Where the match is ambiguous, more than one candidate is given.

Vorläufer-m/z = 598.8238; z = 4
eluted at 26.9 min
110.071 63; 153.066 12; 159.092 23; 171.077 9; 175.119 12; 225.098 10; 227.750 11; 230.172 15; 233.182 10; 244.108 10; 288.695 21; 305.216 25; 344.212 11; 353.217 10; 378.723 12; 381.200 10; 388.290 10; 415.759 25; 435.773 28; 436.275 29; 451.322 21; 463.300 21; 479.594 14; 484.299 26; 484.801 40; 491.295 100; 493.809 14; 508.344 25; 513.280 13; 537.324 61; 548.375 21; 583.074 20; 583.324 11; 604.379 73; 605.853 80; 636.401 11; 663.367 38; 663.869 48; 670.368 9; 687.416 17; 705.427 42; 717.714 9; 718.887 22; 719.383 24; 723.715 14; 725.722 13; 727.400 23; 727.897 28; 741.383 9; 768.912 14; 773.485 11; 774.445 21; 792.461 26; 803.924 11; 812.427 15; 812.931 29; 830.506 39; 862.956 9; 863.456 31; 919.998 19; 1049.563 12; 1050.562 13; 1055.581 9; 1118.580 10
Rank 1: (tmtpro)-WLTSM(ox)QDHSRPPQGK(tmtpro) 0.99
Modified residues: a TMTpro tag on the N-terminus, oxidation on M5 and a TMTpro tag on K15; Theoretical neutral mass: 2391.2614 Da; Share of listed intensity explained: 61%; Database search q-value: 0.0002; Precursor neutral mass: 2391.266 Da; Order not shown by the fragments: none
Matched peaks: [(110.071, "imm. H"), (159.092, "imm. W"), (225.098, "internal-HS"), (305.216, "tag ion"), (381.200, "internal-HSR"), (415.759, "y5^2"), (451.322, "y1"), (463.300, "a1"), (491.295, "b1"), (493.809, "y6^2"), (508.344, "y2"), (537.324, "y7^2"), (604.379, "b2"), (605.853, "y8^2"), (636.401, "y3"), (663.367, "y9^2"), (663.869, "y9^2+i"), (687.416, "b3-18"), (705.427, "b3"), (718.887, "y10-17^2"), (719.383, "y10-17^2+i"), (727.400, "y10^2"), (727.897, "y10^2+i"), (774.445, "b4-18"), (792.461, "b4"), (830.506, "y5"), (1118.580, "b7-64")]

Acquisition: The sample under study is from Homo sapiens. Experimental condition: material: cells. Digestion was done with trypsin. Method used for fragmentation: HCD.